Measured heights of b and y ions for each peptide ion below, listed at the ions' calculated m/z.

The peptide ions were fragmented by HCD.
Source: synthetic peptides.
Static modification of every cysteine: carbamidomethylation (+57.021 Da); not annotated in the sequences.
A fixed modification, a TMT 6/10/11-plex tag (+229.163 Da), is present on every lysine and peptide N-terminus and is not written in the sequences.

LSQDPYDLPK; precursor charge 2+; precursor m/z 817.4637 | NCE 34
* 343.2543 : 240 (b1+)
* 376.2757 : 180 (y1+)
* 430.2863 : 120 (b2+)
* 473.3285 : 769 (y2+)
* 558.3448 : 110 (b3+)
* 586.4125 : 529 (y3+)
* 673.3718 : 999 (b4+)
* 701.4395 : 60 (y4+)
* 770.4246 : 10 (b5+)
* 864.5028 : 20 (y5+)
* 933.4879 : 30 (b6+)
* 961.5556 : 420 (y6+)
* 1048.5149 : 340 (b7+)
* 1076.5825 : 30 (y7+)
* 1161.5989 : 80 (b8+)
* 1291.6731 : 40 (y9+)

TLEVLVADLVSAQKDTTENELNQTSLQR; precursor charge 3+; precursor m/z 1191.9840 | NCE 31
* 175.1190 : 91 (y1+)
* 331.2179 : 121 (b1+)
* 444.3019 : 91 (b2+)
* 503.2936 : 61 (y4+)
* 573.3445 : 242 (b3+)
* 604.3413 : 30 (y5+)
* 672.4130 : 242 (b4+)
* 732.3999 : 61 (y6+)
* 785.4970 : 272 (b5+)
* 846.4428 : 91 (y7+)
* 884.5654 : 212 (b6+)
* 955.6025 : 91 (b7+)
* 959.5269 : 91 (y8+)
* 963.5874 : 151 (b14++)
* 1003.5212 : 91 (y15++)
* 1021.1009 : 424 (b15++)
* 1067.5505 : 91 (y16++)
* 1070.6295 : 303 (b8+)
* 1071.6248 : 151 (b16++)
* 1103.0691 : 91 (y17++)
* 1122.1486 : 30 (b17++)
* 1146.5851 : 212 (y18++)
* 1183.7135 : 91 (b9+)
* 1186.6699 : 999 (b18++)
* 1196.1193 : 61 (y19++)
* 1202.6124 : 121 (y10+)
* 1243.6913 : 61 (b19++)
* 1252.6614 : 394 (y20++)
* 1282.7820 : 91 (b10+)
* 1308.2126 : 121 (b20++)
* 1310.1748 : 121 (y21++)
* 1331.6550 : 30 (y11+)
* 1345.6934 : 242 (y22++)
* 1364.7546 : 61 (b21++)
* 1369.8140 : 30 (b11+)
* 1395.2275 : 182 (y23++)
* 1421.7761 : 61 (b22++)
* 1432.7026 : 30 (y12+)
* 1451.7697 : 182 (y24++)
* 1485.8054 : 30 (b23++)
* 1501.3038 : 151 (y25++)
* 1533.7504 : 151 (y13+)
* 1565.8251 : 91 (y26++)
* 1622.3672 : 91 (y27++)
* 1648.7773 : 61 (y14+)
* 1700.4166 : 61 (b27++)

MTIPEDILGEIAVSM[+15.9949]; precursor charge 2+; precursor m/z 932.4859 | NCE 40
* 166.0532 : 210 (y1+)
* 253.0853 : 420 (y2+)
* 352.1537 : 30 (y3+)
* 361.2107 : 110 (b1+)
* 462.2584 : 410 (b2+)
* 575.3424 : 789 (b3+)
* 801.4378 : 70 (b5+)
* 916.4647 : 999 (b6+)
* 1029.5488 : 340 (b7+)
* 1142.6328 : 50 (b8+)
* 1199.6543 : 40 (b9+)
* 1328.6969 : 80 (b10+)

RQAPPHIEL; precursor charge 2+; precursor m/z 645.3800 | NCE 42
* 132.1019 : 30 (y1+)
* 341.7135 : 739 (b4++)
* 386.2713 : 120 (b1+)
* 390.2399 : 999 (b5++)
* 458.7693 : 769 (b6++)
* 511.2875 : 20 (y4+)
* 514.3299 : 60 (b2+)
* 515.3114 : 100 (b7++)
* 579.8327 : 40 (b8++)
* 585.3670 : 130 (b3+)
* 682.4198 : 50 (b4+)
* 705.3930 : 50 (y6+)
* 779.4725 : 60 (b5+)
* 916.5314 : 100 (b6+)

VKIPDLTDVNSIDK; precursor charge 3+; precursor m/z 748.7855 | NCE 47
* 329.2386 : 539 (b1+)
* 343.7519 : 679 (b2++)
* 376.2757 : 999 (y1+)
* 400.2939 : 320 (b3++)
* 448.8203 : 10 (b4++)
* 491.3027 : 340 (y2+)
* 506.3338 : 969 (b5++)
* 562.8758 : 60 (b6++)
* 604.3867 : 110 (y3+)
* 613.3997 : 20 (b7++)
* 670.9131 : 280 (b8++)
* 686.4965 : 250 (b2+)
* 691.4188 : 110 (y4+)
* 720.4473 : 10 (b9++)
* 799.5806 : 80 (b3+)
* 805.4617 : 80 (y5+)
* 904.5301 : 30 (y6+)
* 1011.6603 : 60 (b5+)
* 1019.5571 : 10 (y7+)
* 1340.8190 : 10 (b8+)

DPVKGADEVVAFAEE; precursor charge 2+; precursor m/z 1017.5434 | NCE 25
* 277.1030 : 40 (y2+)
* 345.1971 : 470 (b1+)
* 348.1401 : 50 (y3+)
* 495.2086 : 60 (y4+)
* 541.3184 : 20 (b3+)
* 566.2457 : 60 (y5+)
* 571.3345 : 220 (b7++)
* 635.8558 : 90 (b8++)
* 665.3141 : 40 (y6+)
* 685.3900 : 280 (b9++)
* 734.9242 : 679 (b10++)
* 770.4427 : 999 (b11++)
* 843.9770 : 959 (b12++)
* 845.4485 : 10 (y14++)
* 879.4955 : 839 (b13++)
* 893.4251 : 20 (y8+)
* 898.5762 : 30 (b4+)
* 944.0168 : 819 (b14++)
* 1026.6348 : 20 (b6+)
* 1141.6617 : 50 (b7+)
* 1270.7043 : 10 (b8+)
* 1369.7727 : 30 (b9+)
* 1468.8412 : 40 (b10+)
* 1539.8783 : 20 (b11+)
* 1689.8896 : 30 (y14+)

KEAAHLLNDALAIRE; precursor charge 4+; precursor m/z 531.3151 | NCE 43
* 294.2177 : 10 (b1++)
* 304.1616 : 40 (y2+)
* 332.5395 : 120 (b5+++)
* 358.7390 : 140 (b2++)
* 370.2342 : 30 (b6+++)
* 394.2575 : 380 (b3++)
* 417.2456 : 50 (y3+)
* 429.7761 : 999 (b4++)
* 445.9431 : 10 (b8+++)
* 488.2827 : 200 (y4+)
* 498.3055 : 979 (b5++)
* 554.8476 : 100 (b6++)
* 587.4281 : 10 (b1+)
* 601.3668 : 150 (y5+)
* 672.4039 : 210 (y6+)
* 716.4707 : 20 (b2+)
* 725.9246 : 20 (b9++)
* 787.4308 : 60 (y7+)
* 858.5449 : 130 (b4+)
* 901.4738 : 130 (y8+)
* 1014.5579 : 40 (y9+)